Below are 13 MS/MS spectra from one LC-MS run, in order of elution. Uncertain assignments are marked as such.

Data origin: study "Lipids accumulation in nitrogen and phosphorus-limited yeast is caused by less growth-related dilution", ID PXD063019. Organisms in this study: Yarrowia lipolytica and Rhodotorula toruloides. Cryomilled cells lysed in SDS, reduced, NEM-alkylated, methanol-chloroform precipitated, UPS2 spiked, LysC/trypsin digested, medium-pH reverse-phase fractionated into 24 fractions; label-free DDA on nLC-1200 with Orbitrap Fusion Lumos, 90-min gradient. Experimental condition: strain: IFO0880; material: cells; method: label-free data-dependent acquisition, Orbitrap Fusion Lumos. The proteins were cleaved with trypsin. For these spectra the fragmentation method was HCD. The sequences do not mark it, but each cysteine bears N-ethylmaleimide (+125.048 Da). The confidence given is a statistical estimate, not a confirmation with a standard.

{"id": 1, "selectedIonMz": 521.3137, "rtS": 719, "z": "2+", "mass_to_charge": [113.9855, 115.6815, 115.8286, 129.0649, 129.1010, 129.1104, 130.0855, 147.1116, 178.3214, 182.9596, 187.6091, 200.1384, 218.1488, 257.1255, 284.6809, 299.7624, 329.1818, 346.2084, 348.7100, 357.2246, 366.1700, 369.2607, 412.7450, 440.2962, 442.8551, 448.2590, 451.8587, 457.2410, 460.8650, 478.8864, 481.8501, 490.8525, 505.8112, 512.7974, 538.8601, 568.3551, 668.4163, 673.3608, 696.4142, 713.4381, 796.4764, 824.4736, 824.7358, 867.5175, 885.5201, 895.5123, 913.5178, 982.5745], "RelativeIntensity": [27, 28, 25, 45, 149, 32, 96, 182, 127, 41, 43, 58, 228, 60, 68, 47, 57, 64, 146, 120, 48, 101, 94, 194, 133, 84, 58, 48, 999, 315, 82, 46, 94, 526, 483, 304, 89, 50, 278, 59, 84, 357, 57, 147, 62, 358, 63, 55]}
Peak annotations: y1+ at 147.11 | y2+ at 218.15 | y3+ at 346.21 | y6+ at 673.36 | y8+ at 885.52 | b3+ at 369.26 | b4+ at 440.30 | b5+ at 568.36 | b5++ at 284.68 | b6+ at 696.41 | b6++ at 348.71 | b7+ at 824.47 | b7++ at 412.75 | b8+ at 895.51 | b8++ at 448.26 | y1-H2O+ at 129.10 | y1-NH3+ at 130.09 | y2-H2O+ at 200.14 | y3-NH3+ at 329.18 | y4-NH3+ at 457.24 | a6+ at 668.42 | a7+ at 796.48 | a8+ at 867.52 | parent-NH3++ at 512.80 | int QQ at 257.13
Peptide matches:
1. RVLAQQQAK	90%
Formula: C44H80N16O13 | Order not fixed by the main ion series: V2-L3

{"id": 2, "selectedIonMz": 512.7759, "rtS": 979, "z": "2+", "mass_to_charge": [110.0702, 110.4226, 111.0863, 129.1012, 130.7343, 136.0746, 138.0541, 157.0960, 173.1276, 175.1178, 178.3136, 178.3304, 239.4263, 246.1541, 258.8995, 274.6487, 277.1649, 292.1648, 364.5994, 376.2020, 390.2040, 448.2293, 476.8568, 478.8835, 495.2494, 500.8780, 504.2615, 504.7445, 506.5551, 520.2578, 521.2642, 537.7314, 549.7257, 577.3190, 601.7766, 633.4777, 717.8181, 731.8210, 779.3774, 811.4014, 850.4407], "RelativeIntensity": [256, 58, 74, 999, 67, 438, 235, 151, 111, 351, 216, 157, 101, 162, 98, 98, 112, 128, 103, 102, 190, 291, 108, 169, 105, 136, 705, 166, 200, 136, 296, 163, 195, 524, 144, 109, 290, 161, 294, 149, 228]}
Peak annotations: none made
Peptide matches: unknown

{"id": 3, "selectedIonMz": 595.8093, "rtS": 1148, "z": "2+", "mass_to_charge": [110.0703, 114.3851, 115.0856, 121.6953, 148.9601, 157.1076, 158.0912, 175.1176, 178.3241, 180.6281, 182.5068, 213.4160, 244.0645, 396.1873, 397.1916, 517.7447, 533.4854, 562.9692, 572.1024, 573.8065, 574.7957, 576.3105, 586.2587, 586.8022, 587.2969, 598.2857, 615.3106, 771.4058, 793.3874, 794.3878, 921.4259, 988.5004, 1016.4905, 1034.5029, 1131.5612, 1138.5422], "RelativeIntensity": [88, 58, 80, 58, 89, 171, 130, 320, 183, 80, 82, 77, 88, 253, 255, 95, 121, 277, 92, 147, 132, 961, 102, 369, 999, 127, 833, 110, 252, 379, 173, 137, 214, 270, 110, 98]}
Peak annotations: y1+ at 175.12 | y6+ at 576.31 | y9+ at 921.43 | y10+ at 1034.50 | b5+ at 615.31 | b7+ at 771.41 | b10+ at 1016.49 | y1-H2O+ at 157.11 | y1-NH3+ at 158.09 | b5-NH3+ at 598.29 | a10+ at 988.50 | parent-H2O++ at 586.80 | parent-NH3++ at 587.30
Peptide matches:
1. RLTEDVGSSAR	95%
Formula: C47H83N17O19 | Order not fixed by the main ion series: T3-D5, V6-G7, S8-A10

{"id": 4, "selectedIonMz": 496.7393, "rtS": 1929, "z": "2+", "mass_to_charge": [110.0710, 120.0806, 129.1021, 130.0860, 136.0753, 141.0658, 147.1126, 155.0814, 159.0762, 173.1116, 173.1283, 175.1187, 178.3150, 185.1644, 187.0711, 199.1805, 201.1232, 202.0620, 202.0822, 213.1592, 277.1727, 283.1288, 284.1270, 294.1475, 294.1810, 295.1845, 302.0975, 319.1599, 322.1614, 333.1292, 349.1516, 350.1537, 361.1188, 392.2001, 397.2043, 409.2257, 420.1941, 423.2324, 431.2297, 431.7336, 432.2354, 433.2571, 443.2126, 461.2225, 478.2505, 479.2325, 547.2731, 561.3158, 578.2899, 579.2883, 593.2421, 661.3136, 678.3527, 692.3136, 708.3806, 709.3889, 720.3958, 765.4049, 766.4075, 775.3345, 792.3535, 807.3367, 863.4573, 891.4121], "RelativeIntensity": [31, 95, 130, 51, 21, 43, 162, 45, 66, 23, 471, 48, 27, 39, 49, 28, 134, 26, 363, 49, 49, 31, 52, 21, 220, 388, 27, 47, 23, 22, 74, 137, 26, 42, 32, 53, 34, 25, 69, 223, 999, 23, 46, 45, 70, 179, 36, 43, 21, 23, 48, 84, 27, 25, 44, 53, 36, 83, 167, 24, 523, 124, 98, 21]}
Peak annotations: y1+ at 147.11 | y3+ at 319.16 | y5+ at 547.27 | y6+ at 661.31 | y7+ at 792.35 | y8+ at 891.41 | b2+ at 201.12 | y1-H2O+ at 129.10 | y1-NH3+ at 130.09 | y7-NH3+ at 775.33 | a2+ at 173.13 | int MND at 361.12
Peptide matches:
1. TVMNDLGDK	95%
Formula: C40H69N11O16S | Order not fixed by the main ion series: D5-L6, G7-D8
Apparently also in the isolation window: GEDVSCMK [z=2] - b2+ at 187.07 | b3+ at 302.10 | y4+ at 593.24 | y5+ at 692.31 | y6+ at 807.34

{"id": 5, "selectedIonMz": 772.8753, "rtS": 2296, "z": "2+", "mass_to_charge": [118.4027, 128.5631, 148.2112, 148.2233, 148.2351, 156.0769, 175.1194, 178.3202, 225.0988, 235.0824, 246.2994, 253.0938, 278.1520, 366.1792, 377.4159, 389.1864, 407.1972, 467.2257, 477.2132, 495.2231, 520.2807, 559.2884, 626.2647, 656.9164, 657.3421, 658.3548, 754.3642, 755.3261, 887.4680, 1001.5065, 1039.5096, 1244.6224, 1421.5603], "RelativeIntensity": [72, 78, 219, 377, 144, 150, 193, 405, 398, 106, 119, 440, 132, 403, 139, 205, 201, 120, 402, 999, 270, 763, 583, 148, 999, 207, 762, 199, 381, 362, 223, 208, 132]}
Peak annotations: y1+ at 175.12 | y5+ at 559.29 | y6+ at 658.35 | y9+ at 887.47 | y10+ at 1001.51 | y12+ at 1244.62
Peptide matches:
1. ASAAGWNGTAVPASER	90%
Formula: C65H101N21O23 | Order not fixed by the main ion series: A1-A4, G5-W6, G8-A10, P12-E15

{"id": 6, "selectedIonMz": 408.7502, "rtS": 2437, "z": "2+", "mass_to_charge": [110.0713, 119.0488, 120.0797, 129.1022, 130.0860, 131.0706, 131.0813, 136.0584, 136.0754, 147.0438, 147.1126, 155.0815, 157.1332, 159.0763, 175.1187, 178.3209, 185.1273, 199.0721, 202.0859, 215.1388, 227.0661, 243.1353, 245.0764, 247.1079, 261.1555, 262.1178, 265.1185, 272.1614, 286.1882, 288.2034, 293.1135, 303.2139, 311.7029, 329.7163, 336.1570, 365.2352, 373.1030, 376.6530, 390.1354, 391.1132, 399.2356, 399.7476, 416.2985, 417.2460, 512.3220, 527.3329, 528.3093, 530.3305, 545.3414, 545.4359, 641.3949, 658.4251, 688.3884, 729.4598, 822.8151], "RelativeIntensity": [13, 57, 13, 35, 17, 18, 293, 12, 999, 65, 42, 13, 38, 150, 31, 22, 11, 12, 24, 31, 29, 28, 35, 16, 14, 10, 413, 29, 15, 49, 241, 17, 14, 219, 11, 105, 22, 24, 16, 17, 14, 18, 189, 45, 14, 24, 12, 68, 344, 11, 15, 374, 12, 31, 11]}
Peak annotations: y1+ at 175.12 | y2+ at 288.20 | y3+ at 416.30 | y4+ at 545.34 | y5+ at 658.43 | y5++ at 329.72 | y6+ at 729.46 | y6++ at 365.24 | b2+ at 159.08 | b3+ at 272.16 | y4-H2O+ at 527.33 | y4-NH3+ at 528.31 | y5-NH3+ at 641.39 | a2+ at 131.08 | parent-H2O++ at 399.75 | int AL-CO at 157.13 | int AL at 185.13 | int LE-CO at 215.14 | int LE at 243.14
Peptide matches:
1. SALEKLR	95%
Formula: C35H65N11O11 | Order not fixed by the main ion series: none

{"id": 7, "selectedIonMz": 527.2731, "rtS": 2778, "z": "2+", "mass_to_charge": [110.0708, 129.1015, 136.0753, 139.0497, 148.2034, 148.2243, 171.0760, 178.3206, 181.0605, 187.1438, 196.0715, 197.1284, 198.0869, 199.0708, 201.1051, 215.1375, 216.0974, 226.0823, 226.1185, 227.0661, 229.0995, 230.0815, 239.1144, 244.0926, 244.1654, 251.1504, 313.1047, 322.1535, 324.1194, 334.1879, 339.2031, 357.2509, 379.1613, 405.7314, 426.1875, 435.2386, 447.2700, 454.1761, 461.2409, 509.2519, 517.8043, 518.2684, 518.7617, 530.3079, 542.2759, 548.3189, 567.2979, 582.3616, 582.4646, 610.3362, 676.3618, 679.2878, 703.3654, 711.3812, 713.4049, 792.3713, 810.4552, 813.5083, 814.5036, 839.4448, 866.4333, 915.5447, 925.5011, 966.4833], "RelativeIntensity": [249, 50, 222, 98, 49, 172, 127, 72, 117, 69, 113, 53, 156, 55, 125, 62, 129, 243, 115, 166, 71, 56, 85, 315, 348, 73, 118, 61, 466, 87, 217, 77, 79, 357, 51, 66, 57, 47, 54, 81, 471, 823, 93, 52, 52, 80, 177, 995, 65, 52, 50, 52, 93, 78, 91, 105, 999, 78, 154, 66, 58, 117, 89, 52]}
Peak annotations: y2+ at 244.17 | y3+ at 357.25 | y5+ at 582.36 | y6+ at 713.40 | y7+ at 810.46 | y7++ at 405.73 | b2+ at 244.09 | y1-H2O+ at 129.10 | b2-H2O+ at 226.08 | b2-NH3+ at 227.07 | b3-NH3+ at 324.12 | b4-H2O+ at 454.18 | b6-H2O+ at 679.29 | b7-H2O+ at 792.37 | a2+ at 216.10 | parent-H2O++ at 518.27 | parent-NH3++ at 518.76 | int PM-CO at 201.11 | int PQ at 226.12 | int PM at 229.10 | int PQL at 339.20 | int PMPQL at 567.30
Peptide matches:
1. QDPMPQLPK	90%
Formula: C46H76N12O14S | Order not fixed by the main ion series: Q1-D2, P5-Q6, P8-K9

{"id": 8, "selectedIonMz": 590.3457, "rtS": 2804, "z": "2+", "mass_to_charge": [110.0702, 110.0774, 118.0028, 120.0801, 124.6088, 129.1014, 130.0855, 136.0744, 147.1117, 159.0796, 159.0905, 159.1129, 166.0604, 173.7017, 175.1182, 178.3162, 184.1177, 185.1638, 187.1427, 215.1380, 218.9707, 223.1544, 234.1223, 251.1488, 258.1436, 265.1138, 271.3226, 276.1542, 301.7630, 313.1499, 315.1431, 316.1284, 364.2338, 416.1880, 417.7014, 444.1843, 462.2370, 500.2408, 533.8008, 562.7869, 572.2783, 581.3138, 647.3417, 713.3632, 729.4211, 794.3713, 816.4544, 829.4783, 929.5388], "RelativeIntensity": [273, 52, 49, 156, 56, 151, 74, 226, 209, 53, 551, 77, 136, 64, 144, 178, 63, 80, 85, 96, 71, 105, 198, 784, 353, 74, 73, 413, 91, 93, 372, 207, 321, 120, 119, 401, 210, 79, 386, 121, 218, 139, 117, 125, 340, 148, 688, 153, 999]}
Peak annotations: y1+ at 175.12 | y7+ at 729.42 | y8+ at 816.45 | y9+ at 929.54 | y10++ at 533.80 | b2+ at 251.15 | b3+ at 364.23 | a2+ at 223.15 | imm(H) at 110.07
Peptide matches:
1. IHLSPSVSLAR	90%
Formula: C52H90N16O15 | Order not fixed by the main ion series: P5-A10

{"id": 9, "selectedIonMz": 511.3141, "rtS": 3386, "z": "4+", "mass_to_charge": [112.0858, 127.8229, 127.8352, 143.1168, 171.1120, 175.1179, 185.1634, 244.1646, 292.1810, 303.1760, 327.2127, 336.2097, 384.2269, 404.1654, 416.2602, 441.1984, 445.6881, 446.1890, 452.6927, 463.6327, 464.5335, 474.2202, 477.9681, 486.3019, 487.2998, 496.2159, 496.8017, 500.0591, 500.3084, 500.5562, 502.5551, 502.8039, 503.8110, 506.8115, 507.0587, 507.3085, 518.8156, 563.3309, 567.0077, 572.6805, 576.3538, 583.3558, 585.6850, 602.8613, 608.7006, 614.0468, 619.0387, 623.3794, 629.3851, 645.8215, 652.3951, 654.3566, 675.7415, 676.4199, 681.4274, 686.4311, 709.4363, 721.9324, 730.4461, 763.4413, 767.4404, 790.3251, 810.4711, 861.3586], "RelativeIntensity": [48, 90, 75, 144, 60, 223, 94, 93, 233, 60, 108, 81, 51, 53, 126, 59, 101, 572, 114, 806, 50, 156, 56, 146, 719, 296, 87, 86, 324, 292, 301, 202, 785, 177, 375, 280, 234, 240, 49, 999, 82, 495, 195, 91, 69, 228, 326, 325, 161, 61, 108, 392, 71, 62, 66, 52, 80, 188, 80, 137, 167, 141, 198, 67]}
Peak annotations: none made
Peptide matches: unassigned

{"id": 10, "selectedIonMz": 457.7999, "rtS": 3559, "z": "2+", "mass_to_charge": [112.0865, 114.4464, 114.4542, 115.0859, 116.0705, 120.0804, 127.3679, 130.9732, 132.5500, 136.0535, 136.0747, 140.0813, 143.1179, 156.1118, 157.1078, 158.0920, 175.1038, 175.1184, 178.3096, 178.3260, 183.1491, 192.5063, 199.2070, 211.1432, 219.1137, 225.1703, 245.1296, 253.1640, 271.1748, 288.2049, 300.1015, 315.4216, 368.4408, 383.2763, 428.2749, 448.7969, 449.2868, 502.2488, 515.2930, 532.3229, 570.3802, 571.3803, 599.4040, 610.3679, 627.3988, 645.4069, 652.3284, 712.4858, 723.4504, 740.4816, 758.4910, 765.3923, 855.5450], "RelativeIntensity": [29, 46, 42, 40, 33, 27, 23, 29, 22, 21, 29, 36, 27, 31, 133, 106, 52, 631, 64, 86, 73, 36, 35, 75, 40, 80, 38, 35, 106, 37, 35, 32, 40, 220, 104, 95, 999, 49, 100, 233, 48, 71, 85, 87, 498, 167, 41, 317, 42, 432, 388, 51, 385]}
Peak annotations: y1+ at 175.12 | y2+ at 288.20 | y4+ at 532.32 | y5+ at 645.41 | y6+ at 758.49 | b3+ at 383.28 | b5+ at 627.40 | b6+ at 740.48 | y1-H2O+ at 157.11 | y1-NH3+ at 158.09 | y2-NH3+ at 271.17 | y4-NH3+ at 515.29 | b2-NH3+ at 253.16 | b5-NH3+ at 610.37 | b6-NH3+ at 723.45 | a5+ at 599.40 | a6+ at 712.49 | parent-H2O++ at 448.80 | parent-NH3++ at 449.29 | int LP-CO at 183.15 | int LP at 211.14 | int PF at 245.13 | imm(R-NH3) at 112.09 | imm(F) at 120.08
Peptide matches:
1. RLLPFIR	85%
2. anything else	15%
Formula: C44H75N13O8 | Order not fixed by the main ion series: P4-F5

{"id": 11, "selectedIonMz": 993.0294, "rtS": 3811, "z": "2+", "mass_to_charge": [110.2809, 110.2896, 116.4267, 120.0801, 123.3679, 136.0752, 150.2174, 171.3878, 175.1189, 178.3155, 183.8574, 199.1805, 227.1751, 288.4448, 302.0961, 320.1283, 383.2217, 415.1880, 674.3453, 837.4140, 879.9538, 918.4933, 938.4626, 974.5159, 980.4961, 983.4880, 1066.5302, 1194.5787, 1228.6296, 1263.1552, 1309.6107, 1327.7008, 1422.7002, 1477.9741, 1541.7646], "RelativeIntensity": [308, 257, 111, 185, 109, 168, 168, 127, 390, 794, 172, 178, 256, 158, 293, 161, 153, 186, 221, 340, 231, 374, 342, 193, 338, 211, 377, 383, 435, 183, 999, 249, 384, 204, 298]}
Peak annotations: none made
Peptide matches: no confident match

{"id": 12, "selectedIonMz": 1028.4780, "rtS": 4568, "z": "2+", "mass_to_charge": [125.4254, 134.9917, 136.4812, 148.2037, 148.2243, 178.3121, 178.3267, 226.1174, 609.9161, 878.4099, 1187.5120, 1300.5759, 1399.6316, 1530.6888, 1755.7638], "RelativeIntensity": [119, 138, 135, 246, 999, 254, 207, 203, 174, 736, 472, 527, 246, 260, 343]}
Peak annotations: y9+ at 1187.51 | y10+ at 1300.58 | y11+ at 1399.63 | y12+ at 1530.69 | y14++ at 878.41 | int QP at 226.12
Peptide matches:
1. ATQPQMVLSNM(ox)YDDWLK	90%
Formula: C90H138N22O29S2 | Order not fixed by the main ion series: A1-Q3, P4-Q5, S9-K17

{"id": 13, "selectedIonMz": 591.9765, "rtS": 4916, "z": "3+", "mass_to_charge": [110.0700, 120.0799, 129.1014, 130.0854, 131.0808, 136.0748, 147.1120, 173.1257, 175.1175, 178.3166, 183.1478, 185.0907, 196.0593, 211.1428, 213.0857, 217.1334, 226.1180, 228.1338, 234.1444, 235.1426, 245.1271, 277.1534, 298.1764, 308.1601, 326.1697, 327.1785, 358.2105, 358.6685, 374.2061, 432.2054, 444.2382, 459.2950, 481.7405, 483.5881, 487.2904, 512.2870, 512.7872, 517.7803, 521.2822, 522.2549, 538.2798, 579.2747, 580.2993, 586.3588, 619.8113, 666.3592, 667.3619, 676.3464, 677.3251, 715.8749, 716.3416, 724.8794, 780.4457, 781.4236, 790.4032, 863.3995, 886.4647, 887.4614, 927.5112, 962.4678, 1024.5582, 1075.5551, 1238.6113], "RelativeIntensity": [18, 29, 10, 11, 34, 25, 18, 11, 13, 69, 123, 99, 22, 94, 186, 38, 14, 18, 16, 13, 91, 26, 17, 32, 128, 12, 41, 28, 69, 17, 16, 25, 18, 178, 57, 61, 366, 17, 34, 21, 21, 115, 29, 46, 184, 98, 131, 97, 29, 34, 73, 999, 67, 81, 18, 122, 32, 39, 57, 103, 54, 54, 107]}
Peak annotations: none made
Peptide matches: not identified